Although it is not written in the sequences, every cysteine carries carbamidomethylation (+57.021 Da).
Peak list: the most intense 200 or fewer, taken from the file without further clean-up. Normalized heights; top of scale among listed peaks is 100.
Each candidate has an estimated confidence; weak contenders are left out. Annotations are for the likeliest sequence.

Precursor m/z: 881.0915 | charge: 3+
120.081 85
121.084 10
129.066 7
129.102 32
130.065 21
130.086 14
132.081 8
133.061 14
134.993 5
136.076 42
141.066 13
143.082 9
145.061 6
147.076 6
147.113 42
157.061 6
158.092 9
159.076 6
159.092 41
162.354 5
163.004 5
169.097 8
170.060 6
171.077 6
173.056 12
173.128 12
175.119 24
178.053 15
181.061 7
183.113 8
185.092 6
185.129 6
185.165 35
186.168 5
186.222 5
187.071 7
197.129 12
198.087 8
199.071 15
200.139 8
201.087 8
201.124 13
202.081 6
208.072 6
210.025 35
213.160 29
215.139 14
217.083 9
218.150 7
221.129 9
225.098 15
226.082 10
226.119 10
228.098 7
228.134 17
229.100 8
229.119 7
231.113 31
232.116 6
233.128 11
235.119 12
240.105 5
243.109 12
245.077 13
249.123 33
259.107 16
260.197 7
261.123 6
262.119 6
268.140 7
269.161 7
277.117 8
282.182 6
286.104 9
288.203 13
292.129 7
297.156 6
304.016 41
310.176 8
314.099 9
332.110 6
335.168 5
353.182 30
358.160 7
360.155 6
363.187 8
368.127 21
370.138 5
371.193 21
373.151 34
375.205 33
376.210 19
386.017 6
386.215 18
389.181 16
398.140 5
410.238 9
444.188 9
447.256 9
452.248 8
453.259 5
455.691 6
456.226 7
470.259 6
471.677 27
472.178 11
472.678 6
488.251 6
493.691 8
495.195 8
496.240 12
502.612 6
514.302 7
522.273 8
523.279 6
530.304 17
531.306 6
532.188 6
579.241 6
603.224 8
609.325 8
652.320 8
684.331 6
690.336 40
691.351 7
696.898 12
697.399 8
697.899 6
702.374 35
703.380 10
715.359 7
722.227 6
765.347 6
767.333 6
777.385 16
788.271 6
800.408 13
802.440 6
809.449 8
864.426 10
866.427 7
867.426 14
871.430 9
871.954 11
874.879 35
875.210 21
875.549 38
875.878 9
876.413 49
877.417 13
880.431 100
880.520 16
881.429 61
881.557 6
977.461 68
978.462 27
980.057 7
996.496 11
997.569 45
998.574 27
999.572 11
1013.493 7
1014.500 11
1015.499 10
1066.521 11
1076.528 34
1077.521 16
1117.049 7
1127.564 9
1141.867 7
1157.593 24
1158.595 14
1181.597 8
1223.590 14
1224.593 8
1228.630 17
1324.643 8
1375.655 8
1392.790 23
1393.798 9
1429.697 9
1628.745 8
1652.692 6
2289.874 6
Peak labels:
imm. F 120.081
imm. F M+1 121.084
y1-NH3 158.092
imm. W 159.092
y1 175.119
a2 215.139
y2 288.203
b3-H2O 353.182
b3 371.193
b4-H2O 452.248
b4 470.259
y4 530.304
y4 M+1 531.306
y5 690.336
y6 876.413
y6 M+1 877.417
y7 977.461
y7 M+1 978.462
b9-H2O 996.496
b9 1014.500
b9 M+1 1015.499
y8 1076.528
y9 1223.590
y9 M+1 1224.593
y10 1324.643
Peptide: ELQVQDSTLSESTFVTWCNQLR (99%)
Calculated monoisotopic mass: 2640.2490 Da
Precursor error: +1.4 ppm
Share of listed intensity explained: 22%
Protein match: NACHT, LRR and PYD domains-containing protein 4 (NLRP4, Q96MN2)
Species: Homo sapiens
Neutral mass: 2640.253 Da

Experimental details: Species: Homo sapiens. Conditions of this sample: material: oocyte (single cell); time: metaphase II; treatment: in vivo maturation. The sample was digested using trypsin. MS2 spectra: HCD, acquired on Q Exactive HF.